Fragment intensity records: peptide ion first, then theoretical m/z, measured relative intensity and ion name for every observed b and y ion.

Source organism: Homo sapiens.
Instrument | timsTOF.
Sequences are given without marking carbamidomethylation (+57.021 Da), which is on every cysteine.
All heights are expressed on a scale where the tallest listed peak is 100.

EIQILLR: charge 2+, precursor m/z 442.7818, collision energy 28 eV
288.203 : 32 (y2)
401.287 : 32 (y3)
514.371 : 66 (y4)
642.430 : 100 (y5)
755.514 : 11 (y6)

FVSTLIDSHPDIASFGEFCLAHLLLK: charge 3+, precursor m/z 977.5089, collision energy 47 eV
247.144 : 50 (b2)
548.308 : 100 (b5)
557.826 : 61 (y9^2+)
623.424 : 63 (y5)
650.858 : 99 (y11^2+)
724.392 : 97 (y12^2+)
767.908 : 95 (y13^2+)
776.419 : 33 (b7)
807.545 : 37 (y7)
844.420 : 48 (b16^2+)
859.969 : 60 (y15^2+)
908.941 : 66 (b17^2+)
967.576 : 47 (y8)
1192.109 : 56 (y21^2+)
1223.081 : 39 (b22^2+)
1342.691 : 57 (y24^2+)

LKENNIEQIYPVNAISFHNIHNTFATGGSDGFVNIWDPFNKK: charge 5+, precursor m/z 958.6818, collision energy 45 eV
485.254 : 32 (b8^2+)
524.285 : 57 (y8^2+)
599.315 : 62 (b5)
633.372 : 43 (y5)
712.399 : 50 (b6)
813.928 : 76 (b14^2+)
841.441 : 86 (b7)
934.478 : 40 (y7)
969.500 : 8 (b8)
976.979 : 33 (y18^2+)
1047.562 : 21 (y8)
1082.584 : 100 (b9)
1158.058 : 60 (y21^2+)
1260.674 : 22 (y10)
1408.681 : 28 (y25^2+)

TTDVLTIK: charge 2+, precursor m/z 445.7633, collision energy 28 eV
361.245 : 100 (y3)
474.329 : 22 (y4)
530.282 : 25 (b5)
573.397 : 86 (y5)
631.330 : 55 (b6)
688.424 : 80 (y6)
789.472 : 69 (y7)